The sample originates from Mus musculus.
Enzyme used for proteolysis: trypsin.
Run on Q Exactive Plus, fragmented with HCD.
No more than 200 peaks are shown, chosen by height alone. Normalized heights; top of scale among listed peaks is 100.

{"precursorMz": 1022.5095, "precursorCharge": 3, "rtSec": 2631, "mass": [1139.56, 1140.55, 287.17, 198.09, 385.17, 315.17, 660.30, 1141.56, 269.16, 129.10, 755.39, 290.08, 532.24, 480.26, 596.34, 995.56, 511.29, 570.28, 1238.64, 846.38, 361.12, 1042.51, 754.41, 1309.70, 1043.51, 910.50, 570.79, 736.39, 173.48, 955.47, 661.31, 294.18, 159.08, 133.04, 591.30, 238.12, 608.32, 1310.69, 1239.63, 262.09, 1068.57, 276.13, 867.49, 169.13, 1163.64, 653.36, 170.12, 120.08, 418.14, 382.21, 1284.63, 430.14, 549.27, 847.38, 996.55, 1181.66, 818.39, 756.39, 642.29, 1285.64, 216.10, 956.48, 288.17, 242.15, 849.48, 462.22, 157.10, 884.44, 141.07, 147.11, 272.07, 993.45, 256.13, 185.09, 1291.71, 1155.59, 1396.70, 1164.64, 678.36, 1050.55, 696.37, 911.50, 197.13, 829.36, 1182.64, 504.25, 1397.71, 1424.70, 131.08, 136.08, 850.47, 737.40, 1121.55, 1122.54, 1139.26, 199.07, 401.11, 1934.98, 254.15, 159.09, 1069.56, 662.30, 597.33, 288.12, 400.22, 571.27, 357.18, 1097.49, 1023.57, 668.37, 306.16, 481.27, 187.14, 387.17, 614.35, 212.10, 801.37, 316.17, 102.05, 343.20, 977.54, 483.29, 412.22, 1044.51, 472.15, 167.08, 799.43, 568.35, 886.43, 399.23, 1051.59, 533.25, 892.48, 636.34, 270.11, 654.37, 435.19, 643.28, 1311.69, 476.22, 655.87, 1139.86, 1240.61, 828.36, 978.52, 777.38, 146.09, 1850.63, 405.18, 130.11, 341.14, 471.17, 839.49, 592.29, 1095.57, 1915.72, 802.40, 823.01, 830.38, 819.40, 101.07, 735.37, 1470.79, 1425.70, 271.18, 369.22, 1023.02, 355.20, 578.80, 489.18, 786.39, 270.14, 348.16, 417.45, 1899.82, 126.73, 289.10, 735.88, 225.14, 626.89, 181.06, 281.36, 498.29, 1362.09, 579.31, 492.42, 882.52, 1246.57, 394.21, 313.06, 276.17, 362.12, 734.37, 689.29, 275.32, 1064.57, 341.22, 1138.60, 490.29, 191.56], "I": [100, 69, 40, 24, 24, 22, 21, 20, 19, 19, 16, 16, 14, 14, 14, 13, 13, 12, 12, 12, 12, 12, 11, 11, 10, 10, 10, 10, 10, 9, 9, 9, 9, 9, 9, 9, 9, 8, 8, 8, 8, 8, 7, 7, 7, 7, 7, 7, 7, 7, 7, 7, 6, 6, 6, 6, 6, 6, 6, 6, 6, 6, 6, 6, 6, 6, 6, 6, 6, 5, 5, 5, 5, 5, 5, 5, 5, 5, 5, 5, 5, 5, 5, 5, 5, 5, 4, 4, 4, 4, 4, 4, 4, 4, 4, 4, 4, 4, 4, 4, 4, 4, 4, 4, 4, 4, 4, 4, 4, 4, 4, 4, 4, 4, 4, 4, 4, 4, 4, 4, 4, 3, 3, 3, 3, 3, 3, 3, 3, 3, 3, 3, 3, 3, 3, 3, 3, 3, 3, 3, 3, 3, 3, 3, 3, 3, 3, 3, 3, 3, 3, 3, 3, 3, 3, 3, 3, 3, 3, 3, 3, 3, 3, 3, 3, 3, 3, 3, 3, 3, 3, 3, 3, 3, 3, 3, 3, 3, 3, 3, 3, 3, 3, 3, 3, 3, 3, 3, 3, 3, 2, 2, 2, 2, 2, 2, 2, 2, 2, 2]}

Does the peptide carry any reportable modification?
Yes. Modification entry: hydroxyisobutyrylation on K9 and carbamidomethylation on C14.

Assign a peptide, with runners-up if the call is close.
GTGVPVGQK[hydroxyisobutyryl]GTLQC[Carbamidomethyl]EASAVPSAEFQWFK
Conf.: fairly high

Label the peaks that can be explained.
101.07 Q immonium
102.05 E immonium
120.08 F immonium
129.10 y1-H2O
130.11 y1-H2O M+1
131.08 a2
133.04 C(cam) immonium
141.07 b2-H2O
147.11 y1
157.10 int GV
159.08 b2
159.09 W immonium
167.08 int PS-H2O
169.13 int VP-CO
185.09 int PS
197.13 int VP
198.09 b3-H2O
216.10 b3
238.12 int PSA-H2O
242.15 int LQ
254.15 int GVP
256.13 int PSA
262.09 int C[Carbamidomethyl]E-CO
270.11 int EAS-H2O
272.07 int C[Carbamidomethyl]E-H2O
276.13 int FQ
287.17 a4
288.12 int EAS
288.17 a4 M+1
289.10 int QC[Carbamidomethyl]
290.08 int C[Carbamidomethyl]E
294.18 y2
315.17 b4
316.17 b4 M+1
343.20 int QK[hydroxyisobutyryl]
355.20 int TGVP
361.12 int C[Carbamidomethyl]EA
382.21 int PVGQ
385.17 int PSAE
387.17 int EFQ-H2O
394.21 b5-H2O
400.22 int GQK[hydroxyisobutyryl]
405.18 int EFQ
412.22 b5
418.14 int QC[Carbamidomethyl]E
435.19 int SAEF
462.22 int FQW
480.26 y3
481.27 y3 M+1
483.29 a6
489.18 int QC[Carbamidomethyl]EA
511.29 b6
532.24 int PSAEF
533.25 int PSAEF M+1
570.28 y9^2
591.30 y4-NH3
596.34 int PVGQK[hydroxyisobutyryl]
608.32 y4
653.36 int PVGQK[hydroxyisobutyryl]G
654.37 int PVGQK[hydroxyisobutyryl]G M+1
660.30 int PSAEFQ
661.31 int PSAEFQ M+1
668.37 a8
678.36 b8-H2O
696.37 b8
734.37 y13^2
735.37 b14^2
755.39 y5
756.39 y5 M+1
884.44 y6
892.48 b9-H2O
910.50 b9
911.50 b9 M+1
955.47 y7
956.48 y7 M+1
1042.51 y8
1043.51 y8 M+1
1044.51 y8 M+2
1050.55 b11-H2O
1068.57 b11
1121.55 y9-H2O
1122.54 y9-NH3
1139.56 y9
1140.55 y9 M+1
1141.56 y9 M+2
1163.64 b12-H2O
1164.64 b12-H2O M+1
1181.66 b12
1238.64 y10
1240.61 y21-H2O^2
1284.63 b25-H2O^2
1291.71 b13-H2O
1309.70 b13
1396.70 y12
1397.71 y12 M+1

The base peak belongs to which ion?
The peak at m/z 1139.56 is y9: the last 9 residues (PSAEFQWFK), charge 1+.

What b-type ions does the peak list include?
b2, b3, b4, b5, b6, b8, b9, b11, b12, b13 and b14.

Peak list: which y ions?
y1, y2, y3, y4, y5, y6, y7, y8, y9, y10, y12 and y13.

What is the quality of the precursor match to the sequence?
Theory gives m/z 1022.5061; the error is then +3.3 ppm.